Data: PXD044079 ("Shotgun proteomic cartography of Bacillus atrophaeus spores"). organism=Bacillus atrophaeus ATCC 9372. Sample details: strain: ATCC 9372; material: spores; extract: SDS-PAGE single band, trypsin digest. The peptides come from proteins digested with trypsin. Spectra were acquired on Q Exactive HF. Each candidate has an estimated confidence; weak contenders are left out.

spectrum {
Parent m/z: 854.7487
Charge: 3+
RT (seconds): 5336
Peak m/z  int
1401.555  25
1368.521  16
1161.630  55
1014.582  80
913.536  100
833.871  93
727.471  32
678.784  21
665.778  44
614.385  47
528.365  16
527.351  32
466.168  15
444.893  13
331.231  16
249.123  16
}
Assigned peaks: 331.231 -> y3, 527.351 -> y5, 614.385 -> y6, 727.471 -> y7, 913.536 -> y9, 1014.582 -> y10, 665.778 -> b12^2, 249.123 -> internal FT
Match: VGAQNM[Oxidation]HFEENGAFTGEISPVALK
Chance of being right: 90%
Modified residues: oxidation on M6; Elemental formula: C112H172N30O37S; Theoretical neutral mass: 2561.2220 Da; Order not shown by the fragments: V1-G12, A13-F14, G16-E17, P20-V21, A22-K24